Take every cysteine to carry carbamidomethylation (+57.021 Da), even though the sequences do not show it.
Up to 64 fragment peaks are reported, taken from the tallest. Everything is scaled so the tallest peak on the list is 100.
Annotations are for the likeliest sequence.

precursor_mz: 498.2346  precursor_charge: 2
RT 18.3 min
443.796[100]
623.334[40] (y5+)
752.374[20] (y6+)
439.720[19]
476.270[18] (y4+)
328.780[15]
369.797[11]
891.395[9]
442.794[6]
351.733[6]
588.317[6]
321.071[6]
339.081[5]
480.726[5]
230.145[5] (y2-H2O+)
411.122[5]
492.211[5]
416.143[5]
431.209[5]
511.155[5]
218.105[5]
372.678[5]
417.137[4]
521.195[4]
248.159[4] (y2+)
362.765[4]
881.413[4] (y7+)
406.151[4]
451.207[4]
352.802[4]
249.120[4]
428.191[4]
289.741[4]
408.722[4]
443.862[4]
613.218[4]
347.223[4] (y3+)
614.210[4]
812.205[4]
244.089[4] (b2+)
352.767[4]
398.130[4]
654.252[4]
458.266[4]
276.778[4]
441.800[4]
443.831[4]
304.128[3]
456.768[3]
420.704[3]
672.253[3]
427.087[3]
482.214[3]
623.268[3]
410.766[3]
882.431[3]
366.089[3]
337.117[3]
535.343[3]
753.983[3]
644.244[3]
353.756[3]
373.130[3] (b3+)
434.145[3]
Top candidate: NEEFEVTK
ID confidence: secure
Formula: C43H66N10O17
Explained intensity: 22%
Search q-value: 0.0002
Precursor neutral mass: 994.455 Da
Stretches of unproven order: T7-K8

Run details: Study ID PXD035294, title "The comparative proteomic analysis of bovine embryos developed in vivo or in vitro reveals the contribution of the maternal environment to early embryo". Sample origin: Bos taurus. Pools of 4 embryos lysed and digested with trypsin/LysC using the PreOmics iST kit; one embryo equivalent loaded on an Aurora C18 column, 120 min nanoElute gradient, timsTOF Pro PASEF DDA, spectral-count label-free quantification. The proteins were cleaved with trypsin. Instrument used: timsTOF.